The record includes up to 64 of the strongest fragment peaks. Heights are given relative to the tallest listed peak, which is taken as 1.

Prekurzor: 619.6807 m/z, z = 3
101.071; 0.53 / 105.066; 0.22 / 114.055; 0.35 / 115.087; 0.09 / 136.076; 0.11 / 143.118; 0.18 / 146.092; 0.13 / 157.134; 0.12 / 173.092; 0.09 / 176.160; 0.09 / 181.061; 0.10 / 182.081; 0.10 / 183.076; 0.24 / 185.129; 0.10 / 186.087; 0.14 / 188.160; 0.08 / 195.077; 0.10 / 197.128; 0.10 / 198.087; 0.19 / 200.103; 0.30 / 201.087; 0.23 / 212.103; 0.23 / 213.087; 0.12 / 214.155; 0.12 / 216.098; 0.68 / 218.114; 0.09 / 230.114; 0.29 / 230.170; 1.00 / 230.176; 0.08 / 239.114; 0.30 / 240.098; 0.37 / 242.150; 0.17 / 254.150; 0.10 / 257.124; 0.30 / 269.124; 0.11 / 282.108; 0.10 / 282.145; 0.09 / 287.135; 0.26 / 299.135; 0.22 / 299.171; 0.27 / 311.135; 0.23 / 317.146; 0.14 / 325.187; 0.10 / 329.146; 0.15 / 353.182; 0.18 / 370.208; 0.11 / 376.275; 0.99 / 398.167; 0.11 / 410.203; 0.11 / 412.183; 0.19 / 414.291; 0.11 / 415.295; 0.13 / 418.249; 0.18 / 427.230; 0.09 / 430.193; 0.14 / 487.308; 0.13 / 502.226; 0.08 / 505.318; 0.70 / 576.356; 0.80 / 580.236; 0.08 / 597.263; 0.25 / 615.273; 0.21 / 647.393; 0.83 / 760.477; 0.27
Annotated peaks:
376.275,y1 +K(+229.16)
505.318,y2 +E
576.356,y3 +A
647.393,y4 +A
760.477,y5 +L
114.055,b1 +(+42.01)-A
201.087,b2 +S
329.146,b3 +Q
430.193,b4 +T
615.273,b6 +QG
487.308,y2-H2O
183.076,b2-H2O
311.135,b3-H2O
412.183,b4-H2O
597.263,b6-H2O
173.092,a2
269.124,TQG-H2O internal
287.135,TQG internal
299.135,SQT-H2O internal
299.171,QGI internal
317.146,SQT internal
370.208,IQQ internal
427.230,QGIQ internal
101.071,immonium Q
230.170,cleaved tag
Proposed peptide: (+42.01)-ASQTQGIQQLLAAEK(+229.16)
Probability: 99%
Runners-up: none found
Mods: acetylation on the N-terminus and a TMT 6/10/11-plex tag on K15
Chemical formula: C77[13C]4H138N21[15N]O27
Precursor error: -0.2 ppm
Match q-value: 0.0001
Source protein: V-type proton ATPase subunit G (Vha13, Q9XZH6)
Stretches of unproven order: Q5-G6, I7-L10

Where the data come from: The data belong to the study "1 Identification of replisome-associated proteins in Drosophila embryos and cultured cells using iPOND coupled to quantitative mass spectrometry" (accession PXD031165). Origin (species): Drosophila melanogaster. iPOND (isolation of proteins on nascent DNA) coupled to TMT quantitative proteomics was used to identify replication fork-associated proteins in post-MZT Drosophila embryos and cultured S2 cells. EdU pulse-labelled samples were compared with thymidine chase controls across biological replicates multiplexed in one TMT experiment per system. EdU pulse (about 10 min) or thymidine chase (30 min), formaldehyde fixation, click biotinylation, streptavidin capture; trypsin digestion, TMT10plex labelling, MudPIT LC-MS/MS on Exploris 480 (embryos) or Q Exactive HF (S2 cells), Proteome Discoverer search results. The sample: material: whole embryos; time: 3-5 h after egg laying (post-MZT); extract: iPOND streptavidin pull-down of EdU-labelled nascent chromatin; multiplexed conditions: EdU pulse and thymidine chase replicates. Digestion protease: trypsin. Precursor fragmentation: HCD.